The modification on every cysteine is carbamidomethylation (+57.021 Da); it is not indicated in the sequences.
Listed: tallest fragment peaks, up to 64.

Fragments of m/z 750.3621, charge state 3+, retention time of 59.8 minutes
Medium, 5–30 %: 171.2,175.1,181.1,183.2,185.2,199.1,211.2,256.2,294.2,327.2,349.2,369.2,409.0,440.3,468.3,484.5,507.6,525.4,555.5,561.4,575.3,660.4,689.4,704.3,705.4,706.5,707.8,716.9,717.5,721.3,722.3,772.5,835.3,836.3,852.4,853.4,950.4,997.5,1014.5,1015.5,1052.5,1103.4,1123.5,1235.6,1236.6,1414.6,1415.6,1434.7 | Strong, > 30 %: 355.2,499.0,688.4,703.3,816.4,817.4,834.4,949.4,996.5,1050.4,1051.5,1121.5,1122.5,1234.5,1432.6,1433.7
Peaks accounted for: no ion series assigned
Candidate: unknown

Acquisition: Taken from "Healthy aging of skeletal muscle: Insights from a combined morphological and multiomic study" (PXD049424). The sample was obtained from Homo sapiens. Sample conditions: material: skeletal muscle biopsy; clinical group: healthy (no neuromuscular disorder); extract: whole tissue protein lysate, tryptic digest. The sample was digested using trypsin. The mass spectrometer used was Orbitrap Fusion Lumos, with HCD as the fragmentation method. Low-resolution MS/MS; allow 0.5 m/z on fragment masses.